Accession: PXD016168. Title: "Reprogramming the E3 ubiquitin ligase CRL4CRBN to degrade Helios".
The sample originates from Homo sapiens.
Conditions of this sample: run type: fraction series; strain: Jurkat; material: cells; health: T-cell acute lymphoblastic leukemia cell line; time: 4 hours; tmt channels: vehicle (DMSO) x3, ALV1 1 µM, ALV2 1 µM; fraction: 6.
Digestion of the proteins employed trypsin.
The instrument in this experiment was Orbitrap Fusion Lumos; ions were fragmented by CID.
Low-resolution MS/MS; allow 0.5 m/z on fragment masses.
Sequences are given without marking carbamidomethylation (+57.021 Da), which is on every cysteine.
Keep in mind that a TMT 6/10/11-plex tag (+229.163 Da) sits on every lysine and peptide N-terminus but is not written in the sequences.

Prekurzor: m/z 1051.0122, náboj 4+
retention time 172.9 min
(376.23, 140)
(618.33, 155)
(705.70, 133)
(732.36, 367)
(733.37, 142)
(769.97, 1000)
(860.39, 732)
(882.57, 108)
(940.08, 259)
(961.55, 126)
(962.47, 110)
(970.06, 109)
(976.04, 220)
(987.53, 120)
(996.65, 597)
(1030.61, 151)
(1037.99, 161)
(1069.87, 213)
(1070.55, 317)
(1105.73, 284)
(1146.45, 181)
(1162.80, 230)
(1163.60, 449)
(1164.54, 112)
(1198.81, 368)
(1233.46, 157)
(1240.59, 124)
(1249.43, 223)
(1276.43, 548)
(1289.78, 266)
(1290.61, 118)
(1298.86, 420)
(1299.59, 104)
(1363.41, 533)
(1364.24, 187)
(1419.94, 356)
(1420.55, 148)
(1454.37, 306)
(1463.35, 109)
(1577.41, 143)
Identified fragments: 376.23 = y1 +K, 618.33 = y3 +NQ, 732.36 = y4 +N, 860.39 = y5 +Q, 961.55 = y6 +T, 1163.60 = y8 +DS, 1276.43 = y9 +L, 705.70 = b10^2+, 769.97 = b11^2+ +E, 882.57 = b13^2+ +PQ, 940.08 = b14^2+ +D, 1069.87 = b16^2+ +LF, 1198.81 = b19^2+ +ADA, 1249.43 = b20^2+ +T, 1298.86 = b21^2+ +V, 1419.94 = b23^2+ +EL, 1463.35 = b24^2+ +S, 1577.41 = b26^2+ +LD, 1030.61 = y7-H2O, 1146.45 = y8-NH3, 1289.78 = b21-H2O^2+, 1454.37 = b24-H2O^2+, 987.53 = y16-H2O^2+ or b15-H2O^2+, 996.65 = y16^2+ or b15^2+, 1105.73 = y18^2+ or b17^2+, 1363.41 = b22^2+ or y10, 733.37 = y4 isotope, 1164.54 = y8 isotope
Interpretation: ENGIHEEQDQEPQDLFADATVELSLDSTQNNQK 99%
Mods: only the fixed ones
Intensity explained: 81%
Bond coverage: 17 of 32
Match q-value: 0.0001
Protein match: Sorting nexin-1 (SNX1, Q13596)
Organism: Homo sapiens